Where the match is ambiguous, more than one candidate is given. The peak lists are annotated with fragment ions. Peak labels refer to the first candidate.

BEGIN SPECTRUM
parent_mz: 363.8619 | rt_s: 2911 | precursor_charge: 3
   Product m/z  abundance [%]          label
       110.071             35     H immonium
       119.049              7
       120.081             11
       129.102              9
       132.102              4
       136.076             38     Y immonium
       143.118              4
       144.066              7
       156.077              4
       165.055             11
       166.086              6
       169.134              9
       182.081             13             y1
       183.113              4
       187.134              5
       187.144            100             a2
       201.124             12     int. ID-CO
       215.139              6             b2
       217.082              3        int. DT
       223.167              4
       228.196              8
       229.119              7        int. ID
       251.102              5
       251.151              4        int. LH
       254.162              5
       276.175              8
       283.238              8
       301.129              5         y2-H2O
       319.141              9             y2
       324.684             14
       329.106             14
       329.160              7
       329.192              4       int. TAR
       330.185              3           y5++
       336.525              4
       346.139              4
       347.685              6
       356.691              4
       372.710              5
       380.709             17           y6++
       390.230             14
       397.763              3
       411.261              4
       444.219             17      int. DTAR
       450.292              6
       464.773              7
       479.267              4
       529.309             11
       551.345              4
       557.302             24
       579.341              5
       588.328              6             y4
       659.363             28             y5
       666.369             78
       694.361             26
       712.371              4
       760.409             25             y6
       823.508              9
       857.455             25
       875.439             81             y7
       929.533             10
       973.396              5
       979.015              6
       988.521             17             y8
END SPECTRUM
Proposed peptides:
1. TIDTARLHY (0.99)
Elemental formula: C48H76N14O15; Precursor mass error: +2.2 ppm; Source protein: HEAT repeat-containing protein 5B (HEATR5B, Q9P2D3); Protein's organism: Homo sapiens; Precursor neutral mass: 1088.564 Da

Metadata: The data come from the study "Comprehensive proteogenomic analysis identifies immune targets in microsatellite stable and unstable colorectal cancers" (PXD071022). Biological source: Homo sapiens. Recorded for this sample: material: primary tumor tissue (colon); clinical group: colorectal adenocarcinoma; extract: HLA class I peptides (W6/32 immunoprecipitation). Take into account that no protease digestion was applied to these peptides. The measurements were made on Orbitrap Ascend.